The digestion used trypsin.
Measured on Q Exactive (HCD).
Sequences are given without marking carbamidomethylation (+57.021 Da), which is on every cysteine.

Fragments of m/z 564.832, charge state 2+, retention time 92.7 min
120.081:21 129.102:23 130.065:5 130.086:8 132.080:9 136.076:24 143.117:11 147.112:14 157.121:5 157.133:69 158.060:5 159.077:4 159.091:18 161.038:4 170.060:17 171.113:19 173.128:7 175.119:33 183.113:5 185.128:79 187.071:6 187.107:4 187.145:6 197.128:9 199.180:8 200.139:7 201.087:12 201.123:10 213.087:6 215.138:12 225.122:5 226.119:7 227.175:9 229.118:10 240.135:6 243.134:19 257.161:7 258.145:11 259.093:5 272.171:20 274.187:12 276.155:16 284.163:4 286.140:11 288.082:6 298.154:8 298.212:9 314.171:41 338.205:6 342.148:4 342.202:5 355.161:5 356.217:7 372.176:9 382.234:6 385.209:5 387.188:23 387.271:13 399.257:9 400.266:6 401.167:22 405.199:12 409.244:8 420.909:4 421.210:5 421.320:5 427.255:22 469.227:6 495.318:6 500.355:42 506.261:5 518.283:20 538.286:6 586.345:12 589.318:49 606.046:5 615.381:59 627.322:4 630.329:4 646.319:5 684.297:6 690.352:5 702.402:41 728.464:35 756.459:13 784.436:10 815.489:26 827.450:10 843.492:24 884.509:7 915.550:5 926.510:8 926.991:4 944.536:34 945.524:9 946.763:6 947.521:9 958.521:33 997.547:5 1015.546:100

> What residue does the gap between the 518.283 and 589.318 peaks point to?
Observed difference: 71.035. Matching residue: alanine (A). Residue mass: 71.037.

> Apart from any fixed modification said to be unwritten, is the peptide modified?
Nope.

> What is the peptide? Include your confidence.
* LAELLALEEK, 0.90

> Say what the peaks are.
129.102 -> y1-H2O, 130.086 -> y1-NH3, 147.112 -> y1, 157.133 -> a2, 185.128 -> b2, 258.145 -> y2-H2O, 276.155 -> y2, 298.212 -> LLA internal, 314.171 -> b3, 338.205 -> ELL-H2O internal, 356.217 -> ELL internal, 372.176 -> LEE internal, 387.188 -> y3-H2O, 399.257 -> a4, 405.199 -> y3, 409.244 -> b4-H2O, 427.255 -> b4, 518.283 -> y4, 589.318 -> y5, 702.402 -> y6, 815.489 -> y7, 944.536 -> y8, 997.547 -> y9-H2O
Another precursor seems to contribute: LGDDIDLIVR/2 at m/z 564.81, with 171.113 -> b2, 175.119 -> y1, 274.187 -> y2, 286.140 -> b3, 387.271 -> y3, 401.167 -> b4, 500.355 -> y4, 615.381 -> y5, 728.464 -> y6, 843.492 -> y7, 958.521 -> y8, 1015.546 -> y9